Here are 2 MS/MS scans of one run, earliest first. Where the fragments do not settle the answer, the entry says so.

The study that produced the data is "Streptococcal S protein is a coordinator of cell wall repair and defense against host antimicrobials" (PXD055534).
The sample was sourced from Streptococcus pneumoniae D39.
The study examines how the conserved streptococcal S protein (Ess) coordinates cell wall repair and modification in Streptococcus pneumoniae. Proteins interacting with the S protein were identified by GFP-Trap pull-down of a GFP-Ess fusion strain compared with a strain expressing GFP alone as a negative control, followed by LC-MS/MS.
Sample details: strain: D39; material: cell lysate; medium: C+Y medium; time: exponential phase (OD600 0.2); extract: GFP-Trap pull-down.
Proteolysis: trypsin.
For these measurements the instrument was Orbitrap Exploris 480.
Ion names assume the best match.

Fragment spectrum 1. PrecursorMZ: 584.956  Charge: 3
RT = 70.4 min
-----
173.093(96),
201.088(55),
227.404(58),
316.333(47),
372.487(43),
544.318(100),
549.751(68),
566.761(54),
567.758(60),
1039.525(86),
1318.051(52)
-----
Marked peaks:
ion	m/z
y5	544.318
y10	1039.525
b2	201.088
a2	173.093
Candidate sequences:
* AEIDGDIGDSHVGLQAR - 0.60
Neutral mass: 1751.846 Da

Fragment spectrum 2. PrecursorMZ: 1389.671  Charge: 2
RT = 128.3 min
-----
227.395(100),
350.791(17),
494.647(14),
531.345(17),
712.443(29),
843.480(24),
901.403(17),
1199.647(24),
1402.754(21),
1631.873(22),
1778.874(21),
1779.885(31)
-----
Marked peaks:
ion	m/z
y6	712.443
y7	843.480
y10	1199.647
y15	1778.874
b9	901.403
y15 iso1	1779.885
Candidate sequences:
* EATGNDALEVFETAMENIMPVLEVR - 0.60
Neutral mass: 2777.327 Da